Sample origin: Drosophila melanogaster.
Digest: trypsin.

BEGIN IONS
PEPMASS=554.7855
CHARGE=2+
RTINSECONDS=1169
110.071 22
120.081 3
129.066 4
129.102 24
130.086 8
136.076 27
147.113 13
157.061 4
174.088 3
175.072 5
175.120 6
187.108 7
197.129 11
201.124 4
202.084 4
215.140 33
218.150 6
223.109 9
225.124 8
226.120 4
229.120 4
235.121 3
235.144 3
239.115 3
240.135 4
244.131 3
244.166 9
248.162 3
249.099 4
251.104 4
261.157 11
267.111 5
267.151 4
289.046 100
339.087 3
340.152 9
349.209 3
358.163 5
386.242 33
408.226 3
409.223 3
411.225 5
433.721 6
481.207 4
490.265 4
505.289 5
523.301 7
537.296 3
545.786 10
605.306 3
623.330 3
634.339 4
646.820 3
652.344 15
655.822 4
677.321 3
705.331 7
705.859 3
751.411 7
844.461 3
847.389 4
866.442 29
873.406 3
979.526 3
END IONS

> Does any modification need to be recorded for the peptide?
No reportable modification.

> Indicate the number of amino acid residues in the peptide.
Residues: 10.

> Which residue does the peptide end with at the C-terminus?
Lysine, written K.

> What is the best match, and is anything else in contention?
1. ELDVEHPAAK | 0.99

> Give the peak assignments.
y1 147.11
y2 218.15
y4 386.24
y5 523.30
y6 652.34
y7 751.41
y8 866.44
y8 2+ 433.72
y9 979.53
y9 2+ 490.27
b3 358.16
y1-H2O 129.10
y1-NH3 130.09
y2-NH3 201.12
y6-H2O 634.34
b2-H2O 225.12
b3-H2O 340.15
b6-H2O 705.33
b8-H2O 873.41
a2 215.14
prec-H2O 2+ 545.79
internal-LD 229.12
internal-HP 235.12
internal-EH-CO 239.12
internal-PAA 240.14
internal-EH-H2O 249.10
internal-EH 267.11
internal-DVEH 481.21
imm. H 110.07

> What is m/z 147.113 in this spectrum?
m/z 147.113 corresponds to y1, i.e. the last residue (K), charge 1+.

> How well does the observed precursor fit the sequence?
Referenced to the computed m/z of 554.7853, the error is +0.4 ppm.